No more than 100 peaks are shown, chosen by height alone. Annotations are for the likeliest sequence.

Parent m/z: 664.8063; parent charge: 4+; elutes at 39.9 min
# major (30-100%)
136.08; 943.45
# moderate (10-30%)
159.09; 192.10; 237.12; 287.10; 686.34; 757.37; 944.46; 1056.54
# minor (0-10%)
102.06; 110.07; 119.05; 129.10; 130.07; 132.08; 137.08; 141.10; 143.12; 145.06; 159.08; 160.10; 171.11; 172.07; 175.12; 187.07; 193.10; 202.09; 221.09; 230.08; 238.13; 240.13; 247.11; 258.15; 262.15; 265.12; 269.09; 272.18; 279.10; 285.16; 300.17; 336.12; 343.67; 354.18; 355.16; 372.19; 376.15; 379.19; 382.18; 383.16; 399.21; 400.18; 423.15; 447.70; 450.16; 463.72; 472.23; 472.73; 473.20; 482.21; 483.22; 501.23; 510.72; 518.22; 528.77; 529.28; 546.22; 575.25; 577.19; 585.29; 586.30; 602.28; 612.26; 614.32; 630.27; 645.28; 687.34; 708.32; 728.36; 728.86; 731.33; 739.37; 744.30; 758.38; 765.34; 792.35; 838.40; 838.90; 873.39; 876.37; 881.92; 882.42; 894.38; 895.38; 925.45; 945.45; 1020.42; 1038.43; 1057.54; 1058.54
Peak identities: 175.12 y1 +R; 262.15 y2 +S; 399.21 y3 +H; 585.29 y4 +W; 686.34 y5 +T; 343.67 y5 2+; 757.37 y6 +A; 379.19 y6 2+; 943.45 y7 +W; 472.23 y7 2+; 1056.54 y8 +I; 528.77 y8 2+; 728.36 y12 2+; 838.40 y14 2+ +GY; 881.92 y15 2+ +S; 265.12 b2 +YT; 708.32 b6; 765.34 b7 +G; 894.38 b8 +E; 447.70 b8 2+; 1038.43 b10 +SG; 744.30 b14 2+; 382.18 y3-NH3; 739.37 y6-H2O; 925.45 y7-H2O; 463.72 y7-NH3 2+; 247.11 b2-H2O; 376.15 b3-H2O; 876.37 b8-H2O; 482.21 b9-H2O 2+; 1020.42 b10-H2O; 510.72 b10-H2O 2+; 237.12 a2; 143.12 int. GI-CO; 145.06 int. SG; 159.08 int. DA-CO; 171.11 int. GI; 172.07 int. NG; 187.07 int. DA; 193.10 int. GY-CO; 221.09 int. GY; 230.08 int. DN; 240.13 int. EK-H2O; 258.15 int. EK; 272.18 int. IW-CO; 279.10 int. YD; 285.16 int. NGI; 287.10 int. DNG; 300.17 int. IW; 336.12 int. GYD; 372.19 int. KDAG; 400.18 int. DNGI; 423.15 int. SGYD; 450.16 int. GYDN; 102.06 Imm-E; 110.07 Imm-H; 136.08 Imm-Y; 159.09 Imm-W; 137.08 Imm-Y isotope; 160.10 Imm-W isotope; 238.13 a2 isotope; 472.73 y7 2+ isotope; 529.28 y8 2+ isotope; 586.30 y4 isotope; 687.34 y5 isotope; 728.86 y12 2+ isotope; 758.38 y6 isotope; 838.90 y14 2+ isotope; 882.42 y15 2+ isotope; 895.38 b8 isotope; 944.46 y7 isotope; 945.45 y7 2nd isotope; 1057.54 y8 isotope; 1058.54 y8 2nd isotope
Putative peptide: YTEKDAGESGYDNGIIWATWHSR
Match probability: 99%
Chemical formula: C118H166N32O39; Monoisotopic mass: 2655.1990 Da; Error: -1.1 ppm; Matched intensity: 85%; Cleavages seen: 16 of 22; Stretches of unproven order: Y1-T2, E3-A6, D12-G14

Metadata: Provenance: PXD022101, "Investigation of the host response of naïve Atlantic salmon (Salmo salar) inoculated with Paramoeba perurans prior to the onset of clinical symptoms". Sample from Salmo salar. Conditions of this sample: material: blood serum. The digestion used trypsin. Spectra were recorded on Q Exactive using HCD fragmentation.